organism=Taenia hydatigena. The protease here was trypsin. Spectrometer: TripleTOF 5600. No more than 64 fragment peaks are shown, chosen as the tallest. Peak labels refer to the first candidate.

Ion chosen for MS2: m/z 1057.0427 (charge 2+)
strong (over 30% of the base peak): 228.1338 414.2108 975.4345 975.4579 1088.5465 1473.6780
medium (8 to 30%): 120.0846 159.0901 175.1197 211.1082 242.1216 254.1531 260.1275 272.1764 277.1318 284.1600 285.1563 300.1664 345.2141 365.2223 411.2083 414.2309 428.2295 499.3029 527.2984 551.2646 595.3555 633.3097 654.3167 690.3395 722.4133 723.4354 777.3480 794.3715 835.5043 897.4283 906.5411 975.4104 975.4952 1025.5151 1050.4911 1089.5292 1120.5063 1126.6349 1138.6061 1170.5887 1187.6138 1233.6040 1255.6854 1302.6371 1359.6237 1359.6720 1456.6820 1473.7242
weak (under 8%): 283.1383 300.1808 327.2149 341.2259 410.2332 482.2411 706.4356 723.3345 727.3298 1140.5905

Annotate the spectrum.
175.1197 [y1], 633.3097 [y6], 690.3395 [y7], 975.4579 [y10], 1088.5465 [y11], 1187.6138 [y12], 1302.6371 [y13], 1359.6720 [y14], 1473.7242 [y15], 228.1338 [b2], 414.2108 [b3], 527.2984 [b4], 1138.6061 [b10], 1170.5887 [y12-17], 1456.6820 [y15-17], 211.1082 [b2-17], 499.3029 [a4], 285.1563 [internal ING], 428.2295 [internal QWL], 159.0901 [imm(W)]

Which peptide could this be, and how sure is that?
VQWLINGDVLPTSGGSGAWR - 0.99